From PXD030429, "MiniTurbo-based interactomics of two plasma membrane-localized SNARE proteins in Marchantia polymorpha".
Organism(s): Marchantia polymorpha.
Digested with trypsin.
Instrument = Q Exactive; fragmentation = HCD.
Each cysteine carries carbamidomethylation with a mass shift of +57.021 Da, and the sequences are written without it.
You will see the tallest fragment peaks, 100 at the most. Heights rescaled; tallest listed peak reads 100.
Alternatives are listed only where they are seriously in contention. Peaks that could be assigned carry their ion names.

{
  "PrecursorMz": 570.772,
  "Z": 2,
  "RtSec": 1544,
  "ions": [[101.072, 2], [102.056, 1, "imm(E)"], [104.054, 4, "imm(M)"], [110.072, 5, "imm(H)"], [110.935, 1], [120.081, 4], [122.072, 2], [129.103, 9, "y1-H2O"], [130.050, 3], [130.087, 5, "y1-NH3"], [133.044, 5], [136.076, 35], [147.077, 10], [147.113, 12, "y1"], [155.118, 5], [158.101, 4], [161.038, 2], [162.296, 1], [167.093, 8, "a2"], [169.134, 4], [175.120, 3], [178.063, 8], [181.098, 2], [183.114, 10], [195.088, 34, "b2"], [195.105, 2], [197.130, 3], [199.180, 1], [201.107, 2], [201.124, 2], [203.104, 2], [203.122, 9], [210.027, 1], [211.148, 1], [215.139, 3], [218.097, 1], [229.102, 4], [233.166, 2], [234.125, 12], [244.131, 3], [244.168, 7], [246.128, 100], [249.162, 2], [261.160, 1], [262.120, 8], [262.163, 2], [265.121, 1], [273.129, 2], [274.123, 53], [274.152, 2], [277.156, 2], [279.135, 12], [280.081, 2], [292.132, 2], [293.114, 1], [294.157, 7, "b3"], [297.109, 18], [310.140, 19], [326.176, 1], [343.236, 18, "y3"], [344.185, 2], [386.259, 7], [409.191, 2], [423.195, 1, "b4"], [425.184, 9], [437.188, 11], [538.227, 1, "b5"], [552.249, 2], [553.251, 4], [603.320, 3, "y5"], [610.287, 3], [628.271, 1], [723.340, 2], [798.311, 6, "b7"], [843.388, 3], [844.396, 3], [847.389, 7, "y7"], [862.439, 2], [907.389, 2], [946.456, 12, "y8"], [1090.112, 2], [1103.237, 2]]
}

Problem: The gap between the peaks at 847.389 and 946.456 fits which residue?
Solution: The interval measures 99.067 and matches valine (V), residue mass 99.068.

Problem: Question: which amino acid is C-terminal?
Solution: Lysine, K.

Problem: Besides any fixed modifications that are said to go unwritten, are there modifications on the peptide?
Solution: No, none to report.

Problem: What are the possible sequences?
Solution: GHVEDMEPVK [99%]